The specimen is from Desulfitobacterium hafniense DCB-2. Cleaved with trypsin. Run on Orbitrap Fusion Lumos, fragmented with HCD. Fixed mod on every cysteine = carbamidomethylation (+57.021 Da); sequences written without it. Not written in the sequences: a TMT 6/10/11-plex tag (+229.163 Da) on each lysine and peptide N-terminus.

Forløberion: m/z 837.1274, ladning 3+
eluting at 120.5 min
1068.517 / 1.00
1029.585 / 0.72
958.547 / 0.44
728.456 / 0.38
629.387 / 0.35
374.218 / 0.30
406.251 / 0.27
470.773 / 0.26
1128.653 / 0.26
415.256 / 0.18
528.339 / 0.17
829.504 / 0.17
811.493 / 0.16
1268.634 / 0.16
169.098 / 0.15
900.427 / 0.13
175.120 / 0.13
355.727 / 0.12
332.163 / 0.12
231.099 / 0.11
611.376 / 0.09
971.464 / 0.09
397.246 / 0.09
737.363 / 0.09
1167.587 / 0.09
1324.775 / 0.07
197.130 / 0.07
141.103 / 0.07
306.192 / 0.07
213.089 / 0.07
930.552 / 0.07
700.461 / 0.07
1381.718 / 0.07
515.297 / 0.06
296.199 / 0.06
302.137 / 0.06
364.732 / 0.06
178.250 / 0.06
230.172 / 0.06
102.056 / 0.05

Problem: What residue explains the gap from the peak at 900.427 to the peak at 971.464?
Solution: That is a gap of 71.037, so it matches alanine (A) (residue mass 71.037).

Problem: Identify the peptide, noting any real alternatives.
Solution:
* LGQTVTEAVITVPAYFTDAQR	99%

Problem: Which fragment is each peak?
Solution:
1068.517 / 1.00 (y9)
1029.585 / 0.72 (b8)
958.547 / 0.44 (b7)
728.456 / 0.38 (b5)
629.387 / 0.35 (b4)
374.218 / 0.30 (y3)
406.251 / 0.27 (?)
470.773 / 0.26 (?)
1128.653 / 0.26 (b9)
415.256 / 0.18 (?)
528.339 / 0.17 (b3)
829.504 / 0.17 (b6)
811.493 / 0.16 (b6-H2O)
1268.634 / 0.16 (y11)
169.098 / 0.15 (int. PA)
900.427 / 0.13 (y7)
175.120 / 0.13 (y1)
355.727 / 0.12 (?)
332.163 / 0.12 (int. PAY)
231.099 / 0.11 (int. TE)
611.376 / 0.09 (b4-H2O)
971.464 / 0.09 (y8)
397.246 / 0.09 (?)
737.363 / 0.09 (y6)
1167.587 / 0.09 (y10)
1324.775 / 0.07 (b11-H2O)
197.130 / 0.07 (int. VP)
141.103 / 0.07 (int. PA-CO)
306.192 / 0.07 (?)
213.089 / 0.07 (int. TE-H2O)
930.552 / 0.07 (a7)
700.461 / 0.07 (a5)
1381.718 / 0.07 (y12)
515.297 / 0.06 (?)
296.199 / 0.06 (?)
302.137 / 0.06 (int. TEA)
364.732 / 0.06 (?)
178.250 / 0.06 (?)
230.172 / 0.06 (cleaved tag)
102.056 / 0.05 (immonium E)